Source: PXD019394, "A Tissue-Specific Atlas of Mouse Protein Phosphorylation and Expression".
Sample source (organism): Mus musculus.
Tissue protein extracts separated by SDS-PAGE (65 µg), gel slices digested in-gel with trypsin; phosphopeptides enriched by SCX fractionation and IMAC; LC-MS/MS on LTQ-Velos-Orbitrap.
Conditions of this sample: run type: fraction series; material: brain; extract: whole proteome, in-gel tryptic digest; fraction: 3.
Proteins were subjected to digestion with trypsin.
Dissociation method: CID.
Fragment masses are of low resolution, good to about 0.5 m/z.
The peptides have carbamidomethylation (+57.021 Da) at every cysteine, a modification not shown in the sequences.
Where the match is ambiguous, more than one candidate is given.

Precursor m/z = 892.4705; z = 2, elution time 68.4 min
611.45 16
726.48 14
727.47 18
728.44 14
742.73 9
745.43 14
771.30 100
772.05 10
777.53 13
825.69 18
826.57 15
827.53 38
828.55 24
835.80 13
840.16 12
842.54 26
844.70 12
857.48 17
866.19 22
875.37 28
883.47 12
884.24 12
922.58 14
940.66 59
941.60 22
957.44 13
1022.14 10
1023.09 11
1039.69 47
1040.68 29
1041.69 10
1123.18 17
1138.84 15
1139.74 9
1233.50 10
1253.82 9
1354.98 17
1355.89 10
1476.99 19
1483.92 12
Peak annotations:
mz,ion
611.45,y5
726.48,y6
727.47,b6-H2O
742.73,y13^2
745.43,b6
827.53,y7
828.55,y7 isotope
835.80,y14^2
883.47,p-H2O^2
922.58,y8-H2O
940.66,y8
941.60,y8 isotope
957.44,b8
1039.69,y9
1040.68,y9 isotope
1138.84,y10
1139.74,y10 isotope
1253.82,y11
1483.92,y13
Best match: NWETDVVLTDTLHLK (90%)
Calculated mass: 1782.9152 Da
Precursor mass error: +6.3 ppm
Backbone bonds with an ion: 9 of 14
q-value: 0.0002